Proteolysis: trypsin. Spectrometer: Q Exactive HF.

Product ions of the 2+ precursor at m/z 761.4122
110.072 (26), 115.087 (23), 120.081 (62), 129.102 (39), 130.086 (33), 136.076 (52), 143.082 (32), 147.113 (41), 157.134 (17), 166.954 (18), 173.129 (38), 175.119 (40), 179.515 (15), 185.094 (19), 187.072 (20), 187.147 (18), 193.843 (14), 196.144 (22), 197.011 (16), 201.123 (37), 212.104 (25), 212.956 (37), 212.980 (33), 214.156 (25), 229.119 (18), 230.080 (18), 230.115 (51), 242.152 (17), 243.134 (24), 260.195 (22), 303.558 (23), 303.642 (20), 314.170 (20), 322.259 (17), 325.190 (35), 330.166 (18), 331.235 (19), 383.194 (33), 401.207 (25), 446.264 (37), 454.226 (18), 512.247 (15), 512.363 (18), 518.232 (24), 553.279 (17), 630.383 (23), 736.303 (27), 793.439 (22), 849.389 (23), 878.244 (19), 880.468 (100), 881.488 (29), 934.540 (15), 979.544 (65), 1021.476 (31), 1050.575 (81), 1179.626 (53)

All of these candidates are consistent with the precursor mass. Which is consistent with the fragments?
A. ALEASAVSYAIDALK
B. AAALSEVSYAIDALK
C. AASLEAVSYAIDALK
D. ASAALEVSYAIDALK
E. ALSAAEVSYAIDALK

C, which is AASLEAVSYAIDALK.

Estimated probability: 99%
Fragment matches:
115.087,a2
129.102,y1-18
130.086,y1-17
136.076,Y immonium
143.082,b2
147.113,y1
173.129,internal-SL-28
187.072,internal-DA
201.123,internal-SL
212.104,b3-18
229.119,internal-ID
230.115,b3
243.134,internal-LE
260.195,y2
314.170,internal-LEA
325.190,b4-18
330.166,internal-SLE
331.235,y3
446.264,y4
454.226,b5-18
630.383,y6
793.439,y7
880.468,y8
979.544,y9
1050.575,y10
1179.626,y11